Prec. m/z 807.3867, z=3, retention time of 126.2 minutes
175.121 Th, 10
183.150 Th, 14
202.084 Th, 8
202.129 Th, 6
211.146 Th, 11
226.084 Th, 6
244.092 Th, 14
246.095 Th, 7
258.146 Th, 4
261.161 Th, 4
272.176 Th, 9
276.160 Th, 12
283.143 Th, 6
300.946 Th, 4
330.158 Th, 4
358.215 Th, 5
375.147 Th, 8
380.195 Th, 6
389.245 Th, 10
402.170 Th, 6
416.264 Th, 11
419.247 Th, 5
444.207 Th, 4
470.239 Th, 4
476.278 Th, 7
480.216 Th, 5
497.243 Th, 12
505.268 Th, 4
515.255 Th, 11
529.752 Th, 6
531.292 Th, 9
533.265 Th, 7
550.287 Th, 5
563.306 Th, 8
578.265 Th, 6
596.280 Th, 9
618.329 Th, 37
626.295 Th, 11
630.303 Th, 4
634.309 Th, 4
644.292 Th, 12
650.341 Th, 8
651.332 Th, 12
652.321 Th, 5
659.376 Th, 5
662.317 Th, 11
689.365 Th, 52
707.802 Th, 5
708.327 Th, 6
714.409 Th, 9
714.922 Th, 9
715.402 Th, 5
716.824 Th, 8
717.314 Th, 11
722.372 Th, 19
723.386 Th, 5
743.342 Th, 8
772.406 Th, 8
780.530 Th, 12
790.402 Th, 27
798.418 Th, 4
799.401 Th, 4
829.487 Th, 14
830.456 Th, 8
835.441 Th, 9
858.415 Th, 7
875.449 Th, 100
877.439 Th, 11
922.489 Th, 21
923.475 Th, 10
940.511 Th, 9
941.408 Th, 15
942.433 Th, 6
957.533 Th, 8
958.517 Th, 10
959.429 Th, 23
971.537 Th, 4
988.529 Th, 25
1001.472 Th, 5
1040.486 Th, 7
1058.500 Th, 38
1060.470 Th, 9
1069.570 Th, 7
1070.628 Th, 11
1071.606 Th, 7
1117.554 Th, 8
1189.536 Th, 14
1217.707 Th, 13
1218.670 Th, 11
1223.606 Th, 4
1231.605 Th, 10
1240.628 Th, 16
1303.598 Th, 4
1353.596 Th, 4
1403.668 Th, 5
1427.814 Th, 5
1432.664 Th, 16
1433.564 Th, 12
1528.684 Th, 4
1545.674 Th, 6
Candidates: {"ELHSEFSEVMNEIWASDQIR": "firm"}
Error: +11.1 ppm; Bonds covered: 14 of 19; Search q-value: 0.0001; Precursor neutral mass: 2419.138 Da; Stretches of unproven order: E1-H3, S4-E5, S7-E8, Q18-I19
Peak annotations: 175.121: y1; 380.195: b3; 416.264: y3; 480.216: b8++; 529.752: b9++; 531.292: y4; 550.287: y9-H2O++; 578.265: b5-H2O; 596.280: b5; 618.329: y5; 689.365: y6; 707.802: b12-H2O++; 716.824: b12++; 722.372: y12-H2O++; 743.342: b6; 858.415: y7-NH3; 875.449: y7; 941.408: b8-H2O; 959.429: b8; 988.529: y8; 1040.486: b9-H2O; 1058.500: b9; 1117.554: y9; 1189.536: b10; 1231.605: y10; 1303.598: b11; 1528.684: b13-NH3; 1545.674: b13
Another precursor seems to contribute: QFAAQTVGNTYGNFSLATMFPR (3+, m/z 807.74): 272.176: y2; 419.247: y3; 651.332: y5; 922.489: y8; 1240.628: y11

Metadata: This sample is of Homo sapiens origin. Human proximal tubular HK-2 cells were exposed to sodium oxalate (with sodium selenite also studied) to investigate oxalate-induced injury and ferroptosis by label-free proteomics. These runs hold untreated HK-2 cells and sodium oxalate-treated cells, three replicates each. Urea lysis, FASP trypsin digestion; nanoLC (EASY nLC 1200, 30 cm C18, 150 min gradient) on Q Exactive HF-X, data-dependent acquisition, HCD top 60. Sample details: strain: HK-2; material: cells; treatment: sodium oxalate. Digestion of the proteins employed trypsin. Fragmentation mode: HCD.